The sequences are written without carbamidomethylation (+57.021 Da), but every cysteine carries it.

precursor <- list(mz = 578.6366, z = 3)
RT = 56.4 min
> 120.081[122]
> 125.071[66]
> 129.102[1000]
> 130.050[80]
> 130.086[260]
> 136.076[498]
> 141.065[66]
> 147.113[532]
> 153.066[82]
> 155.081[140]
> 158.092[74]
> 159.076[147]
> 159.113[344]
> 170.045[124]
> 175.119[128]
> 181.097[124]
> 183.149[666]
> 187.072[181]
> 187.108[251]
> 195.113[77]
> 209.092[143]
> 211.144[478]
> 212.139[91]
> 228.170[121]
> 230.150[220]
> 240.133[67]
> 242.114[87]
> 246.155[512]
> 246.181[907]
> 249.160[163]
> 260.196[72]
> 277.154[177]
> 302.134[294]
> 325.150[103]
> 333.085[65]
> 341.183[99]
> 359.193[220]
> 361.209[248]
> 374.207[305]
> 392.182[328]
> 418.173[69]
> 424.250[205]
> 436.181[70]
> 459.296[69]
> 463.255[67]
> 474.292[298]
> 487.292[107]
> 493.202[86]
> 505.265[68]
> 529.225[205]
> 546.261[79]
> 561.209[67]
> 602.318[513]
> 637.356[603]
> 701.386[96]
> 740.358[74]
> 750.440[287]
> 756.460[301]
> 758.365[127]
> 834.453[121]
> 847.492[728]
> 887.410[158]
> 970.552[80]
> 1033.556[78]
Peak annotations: 147.113 is y1+, 246.181 is y2+, 361.209 is y3+, 474.292 is y4+, 637.356 is y5+, 750.440 is y6+, 847.492 is y7+, 424.250 is y7++, 1033.556 is y9+, 230.150 is b2+, 359.193 is b3+, 758.365 is b8+, 887.410 is b9+, 129.102 is y1-H2O+, 130.086 is y1-NH3+, 228.170 is y2-H2O+, 602.318 is y11-H2O++, 212.139 is b2-H2O+, 341.183 is b3-H2O+, 740.358 is b8-H2O+, 141.065 is TG-H2O internal, 155.081 is PG internal, 159.076 is TG internal, 183.149 is PL-CO internal, 187.072 is GE internal, 211.144 is PL internal, 242.114 is PGS internal, 249.160 is LY-CO internal, 277.154 is LY internal, 374.207 is PLY internal, 392.182 is YLD internal, 487.292 is PLYL internal, 505.265 is LYLD internal, 529.225 is PGSTGE internal, 701.386 is PLYLDV internal, 136.076 is imm. Y
Best candidate: TKEPGSTGEPLYLDVK
ID confidence: confident
Not ruled out: none found
PTMs: none
Calculated mass: 1732.8883 Da
Error: -0.2 ppm
Cleavages seen: 11 of 15
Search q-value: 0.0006
Measured neutral mass: 1732.888 Da

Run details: The peptides result from digestion with trypsin. Precursors were fragmented using HCD; instrument: Q Exactive.